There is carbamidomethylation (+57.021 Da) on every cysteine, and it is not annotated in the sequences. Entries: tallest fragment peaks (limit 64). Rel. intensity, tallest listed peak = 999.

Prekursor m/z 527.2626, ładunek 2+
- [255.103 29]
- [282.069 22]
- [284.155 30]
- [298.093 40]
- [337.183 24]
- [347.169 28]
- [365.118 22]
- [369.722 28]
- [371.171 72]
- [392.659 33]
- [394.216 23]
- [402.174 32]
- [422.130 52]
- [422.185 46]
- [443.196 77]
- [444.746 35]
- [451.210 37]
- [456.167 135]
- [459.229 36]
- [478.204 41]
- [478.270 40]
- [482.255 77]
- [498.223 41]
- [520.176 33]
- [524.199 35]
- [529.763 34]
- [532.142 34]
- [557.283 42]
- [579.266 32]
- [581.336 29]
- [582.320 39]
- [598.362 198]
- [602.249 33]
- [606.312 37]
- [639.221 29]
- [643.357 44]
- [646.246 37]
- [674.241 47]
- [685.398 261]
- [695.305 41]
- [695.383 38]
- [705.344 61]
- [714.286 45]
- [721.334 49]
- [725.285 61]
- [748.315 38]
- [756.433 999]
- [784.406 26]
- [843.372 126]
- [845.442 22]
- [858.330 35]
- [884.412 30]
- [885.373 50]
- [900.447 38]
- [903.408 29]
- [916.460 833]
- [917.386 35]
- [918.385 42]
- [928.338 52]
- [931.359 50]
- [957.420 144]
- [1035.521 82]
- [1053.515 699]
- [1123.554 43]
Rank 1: HCASPVLNR (98%)
Formula: C43H72N16O13S | Calculated mass: 1052.5185 Da | Share of listed intensity explained: 57% | Bonds covered: 4 of 8 | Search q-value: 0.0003 | Taxon: Mus musculus
Fragment annotation:
b(2) 298.093
y(7)-H2O²⁺ 369.722
b(4) 456.167
y(5)-NH3 581.336
y(5) 598.362
y(6) 685.398
y(7) 756.433
y(8) 916.460
p 1053.515

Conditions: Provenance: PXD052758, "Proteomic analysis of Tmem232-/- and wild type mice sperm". In terms of species, the sample is from Mus musculus. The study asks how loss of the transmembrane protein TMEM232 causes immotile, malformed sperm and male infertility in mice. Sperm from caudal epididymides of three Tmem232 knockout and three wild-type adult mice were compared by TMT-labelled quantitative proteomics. Conditions of this sample: material: sperm from caudal epididymis; time: 8 weeks old; multiplexed genotypes: Tmem232 knockout and wild type. The peptides come from proteins digested with trypsin. MS/MS acquired on timsTOF Pro. Peaks come from MaxQuant's processed lists, in which most multiply charged fragments are given as 1+.